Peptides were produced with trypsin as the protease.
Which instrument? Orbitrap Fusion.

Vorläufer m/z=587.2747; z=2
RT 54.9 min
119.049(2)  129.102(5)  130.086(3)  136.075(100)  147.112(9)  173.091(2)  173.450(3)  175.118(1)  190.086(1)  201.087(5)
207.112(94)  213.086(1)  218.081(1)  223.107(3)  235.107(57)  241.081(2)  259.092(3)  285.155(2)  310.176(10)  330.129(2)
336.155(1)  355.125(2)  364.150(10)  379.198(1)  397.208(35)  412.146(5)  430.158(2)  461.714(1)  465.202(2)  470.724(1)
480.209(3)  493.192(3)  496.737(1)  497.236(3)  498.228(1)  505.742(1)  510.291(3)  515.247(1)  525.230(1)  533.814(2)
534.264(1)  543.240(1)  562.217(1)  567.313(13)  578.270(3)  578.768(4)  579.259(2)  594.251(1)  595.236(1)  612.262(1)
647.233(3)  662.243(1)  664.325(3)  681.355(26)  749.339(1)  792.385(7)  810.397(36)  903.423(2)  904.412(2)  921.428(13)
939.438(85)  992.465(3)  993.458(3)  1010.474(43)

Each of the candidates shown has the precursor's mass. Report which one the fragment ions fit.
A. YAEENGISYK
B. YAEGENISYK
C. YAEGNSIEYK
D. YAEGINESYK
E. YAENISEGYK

Answer: A

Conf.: confident, 99%
Peaks accounted for: y1-H2O 129.102; y1-NH3 130.086; immonium Y 136.075; y1 147.112; int(AE-CO) 173.091; int(AE) 201.087; a2 207.112; b2 235.107; int(EE-H2O) 241.081; int(EE) 259.092; int(NGI) 285.155; y2 310.176; int(AEE) 330.129; a3 336.155; b3 364.150; y3-H2O 379.198; y3 397.208; int(EENG) 430.158; y8-NH3(2+) 461.714; b4 493.192; y9-H2O(2+) 496.737; y9(2+) 505.742; y4 510.291; y5 567.313; prec-H2O(2+) 578.270; b6-NH3 647.233; y6-NH3 664.325; y6 681.355; y7-H2O 792.385; y7 810.397; y8-H2O 921.428; y8 939.438; y9-H2O 992.465; y9-NH3 993.458; y9 1010.474